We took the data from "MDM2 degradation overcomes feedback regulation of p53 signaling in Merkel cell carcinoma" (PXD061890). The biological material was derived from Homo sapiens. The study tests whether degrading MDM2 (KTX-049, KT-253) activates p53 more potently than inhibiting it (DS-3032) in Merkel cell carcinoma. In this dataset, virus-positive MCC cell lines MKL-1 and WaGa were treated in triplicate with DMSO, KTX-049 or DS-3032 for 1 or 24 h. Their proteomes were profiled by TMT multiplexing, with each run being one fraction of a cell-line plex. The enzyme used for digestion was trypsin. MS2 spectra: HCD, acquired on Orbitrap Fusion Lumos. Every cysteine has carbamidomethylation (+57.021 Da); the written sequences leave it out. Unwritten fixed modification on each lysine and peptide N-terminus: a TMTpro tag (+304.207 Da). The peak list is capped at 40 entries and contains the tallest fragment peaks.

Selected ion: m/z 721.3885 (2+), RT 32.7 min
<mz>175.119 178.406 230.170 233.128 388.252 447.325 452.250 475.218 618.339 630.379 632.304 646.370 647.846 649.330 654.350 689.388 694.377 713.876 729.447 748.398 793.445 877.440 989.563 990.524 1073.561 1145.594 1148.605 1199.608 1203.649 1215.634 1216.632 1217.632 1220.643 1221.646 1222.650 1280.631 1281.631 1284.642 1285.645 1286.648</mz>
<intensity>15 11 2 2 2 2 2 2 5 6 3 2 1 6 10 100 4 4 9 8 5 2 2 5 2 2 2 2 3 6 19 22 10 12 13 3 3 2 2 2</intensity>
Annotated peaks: {"parent-CH4SO 2+": 689.388, "y1": 175.119, "b4-CH4SO": 729.447, "y6": 748.398, "b3-CH4SO": 630.379, "y5": 649.330, "b4": 793.445, "y8": 990.524, "b3": 694.377, "y5-NH3": 632.304, "y7": 877.440, "b6-CH4SO": 989.563, "b1": 452.250}
Call: M(ox)LEVPYVDR (firm)
Modifications: oxidation on M1; Formula: C58[13C]7H105N13[15N]2O19S; Mass error: +1.2 ppm; Cleavages seen: 5 of 8; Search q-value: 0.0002; From protein: Coagulation factor X (F10, P00742); Location: 379-387; Taxon: Homo sapiens; Measured neutral mass: 1440.762 Da; Residues whose order the peaks leave open: P5-D8